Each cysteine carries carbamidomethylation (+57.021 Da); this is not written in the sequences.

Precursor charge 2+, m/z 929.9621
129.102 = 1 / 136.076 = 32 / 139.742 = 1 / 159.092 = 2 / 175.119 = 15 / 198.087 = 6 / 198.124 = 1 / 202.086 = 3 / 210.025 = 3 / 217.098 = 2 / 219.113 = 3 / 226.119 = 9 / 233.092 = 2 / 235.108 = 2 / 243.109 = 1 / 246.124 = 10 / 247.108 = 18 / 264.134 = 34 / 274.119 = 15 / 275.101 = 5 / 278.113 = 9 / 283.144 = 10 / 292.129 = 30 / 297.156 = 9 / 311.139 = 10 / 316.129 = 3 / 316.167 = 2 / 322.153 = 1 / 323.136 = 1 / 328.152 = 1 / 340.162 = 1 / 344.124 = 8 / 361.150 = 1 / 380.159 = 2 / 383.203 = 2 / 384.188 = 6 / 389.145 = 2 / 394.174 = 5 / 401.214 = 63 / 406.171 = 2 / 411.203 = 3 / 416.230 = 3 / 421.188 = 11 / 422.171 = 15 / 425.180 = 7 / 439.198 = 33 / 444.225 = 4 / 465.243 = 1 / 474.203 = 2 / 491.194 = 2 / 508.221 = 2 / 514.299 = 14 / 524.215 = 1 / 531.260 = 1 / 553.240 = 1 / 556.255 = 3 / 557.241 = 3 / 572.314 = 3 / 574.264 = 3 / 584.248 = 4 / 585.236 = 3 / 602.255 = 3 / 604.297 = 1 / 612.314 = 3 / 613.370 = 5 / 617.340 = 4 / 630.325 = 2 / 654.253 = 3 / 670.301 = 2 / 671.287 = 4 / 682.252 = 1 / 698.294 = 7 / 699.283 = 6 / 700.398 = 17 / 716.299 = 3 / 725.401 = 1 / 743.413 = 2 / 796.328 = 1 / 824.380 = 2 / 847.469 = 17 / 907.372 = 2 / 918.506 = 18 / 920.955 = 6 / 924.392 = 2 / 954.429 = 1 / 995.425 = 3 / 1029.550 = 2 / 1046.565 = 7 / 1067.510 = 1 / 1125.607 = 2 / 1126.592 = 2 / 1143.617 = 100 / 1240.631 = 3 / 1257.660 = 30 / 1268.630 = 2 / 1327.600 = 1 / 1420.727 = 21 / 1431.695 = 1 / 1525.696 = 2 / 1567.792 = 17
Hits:
#1 QYFYNPQAFSVIPER	very high, 99%
PTMs: none
Elemental formula: C88H123N21O24
Calculated monoisotopic mass: 1857.9050 Da
Precursor mass error: +2.5 ppm
Intensity explained: 83%
Backbone bonds with an ion: 12 of 14
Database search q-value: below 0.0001
Organism: Leishmania tarentolae
Residues the ladder does not order: Q1-Y2, P13-E14
Labelled peaks: 175.119: y1, 401.214: y3, 514.299: y4, 613.370: y5, 700.398: y6, 847.469: y7, 918.506: y8, 1046.565: y9, 1143.617: y10, 572.314: y10^2+, 1257.660: y11, 1420.727: y12, 1567.792: y13, 292.129: b2, 439.198: b3, 716.299: b5, 383.203: y3-H2O, 384.188: y3-NH3, 1125.607: y10-H2O, 1126.592: y10-NH3, 1240.631: y11-NH3, 274.119: b2-H2O, 275.101: b2-NH3, 421.188: b3-H2O, 422.171: b3-NH3, 584.248: b4-H2O, 585.236: b4-NH3, 698.294: b5-H2O, 699.283: b5-NH3, 796.328: b6-NH3, 924.392: b7-NH3, 995.425: b8-NH3, 1327.600: b11-H2O, 264.134: a2, 411.203: a3, 920.955: parent-H2O^2+, 198.124: internal PQ-CO, 217.098: internal FS-H2O, 219.113: internal AF, 226.119: internal PQ, 235.108: internal FS, 278.113: internal YN, 283.144: internal YF-CO, 297.156: internal PQA, 311.139: internal YF, 340.162: internal NPQ, 425.180: internal FYN, 444.225: internal PQAF, 474.203: internal YFY, 531.260: internal PQAFS, 630.325: internal PQAFSV, 136.076: Imm-Y

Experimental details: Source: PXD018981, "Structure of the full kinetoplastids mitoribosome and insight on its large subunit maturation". Species listed for the study: Leishmania tarentolae and Trypanosoma cruzi cruzi. The sample was digested using trypsin. Fragmentation by HCD; spectra measured on Q Exactive.